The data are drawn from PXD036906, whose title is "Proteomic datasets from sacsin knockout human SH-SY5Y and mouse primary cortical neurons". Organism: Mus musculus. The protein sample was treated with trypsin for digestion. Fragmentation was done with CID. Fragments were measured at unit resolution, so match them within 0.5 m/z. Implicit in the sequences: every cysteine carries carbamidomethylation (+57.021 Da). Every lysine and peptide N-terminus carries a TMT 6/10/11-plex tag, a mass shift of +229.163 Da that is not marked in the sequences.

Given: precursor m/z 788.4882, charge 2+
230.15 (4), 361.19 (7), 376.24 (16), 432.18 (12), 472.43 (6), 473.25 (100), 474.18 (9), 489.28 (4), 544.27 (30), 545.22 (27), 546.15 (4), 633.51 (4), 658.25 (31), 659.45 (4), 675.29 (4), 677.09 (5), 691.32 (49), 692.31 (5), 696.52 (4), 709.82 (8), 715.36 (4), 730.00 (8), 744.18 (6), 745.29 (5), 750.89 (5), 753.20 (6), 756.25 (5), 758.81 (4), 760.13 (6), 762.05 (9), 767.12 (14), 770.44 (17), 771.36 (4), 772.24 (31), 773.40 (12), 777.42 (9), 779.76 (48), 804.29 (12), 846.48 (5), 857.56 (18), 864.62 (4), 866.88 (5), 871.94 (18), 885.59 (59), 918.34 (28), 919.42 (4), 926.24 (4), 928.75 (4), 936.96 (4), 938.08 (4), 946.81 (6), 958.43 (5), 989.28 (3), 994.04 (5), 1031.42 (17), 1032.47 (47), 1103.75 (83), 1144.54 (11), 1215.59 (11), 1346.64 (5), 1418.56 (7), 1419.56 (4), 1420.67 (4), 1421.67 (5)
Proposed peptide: MALLNIFAPK (0.99)
Modifications: only the fixed ones
Molecular formula: C69[13C]8H128N14[15N]2O16S
Calculated monoisotopic mass: 1574.9624 Da
Backbone bonds with an ion: 9 of 9
From protein: HECT domain E3 ubiquitin protein ligase 4 (Hectd4, E9Q2E4)
Position in protein: 2873-2882
Neutral mass: 1574.962 Da
Order not shown by the fragments: none
Assignments:
  361.19 b1
  376.24 y1
  432.18 b2
  473.25 y2
  474.18 y2 isotope
  544.27 y3
  658.25 b4
  659.45 b4 isotope
  691.32 y4
  692.31 y4 isotope
  772.24 b5
  773.40 b5 isotope
  779.76 parent-18(2+)
  804.29 y5
  885.59 b6
  918.34 y6
  919.42 y6 isotope
  1031.42 y7
  1032.47 b7
  1103.75 b8
  1144.54 y8
  1215.59 y9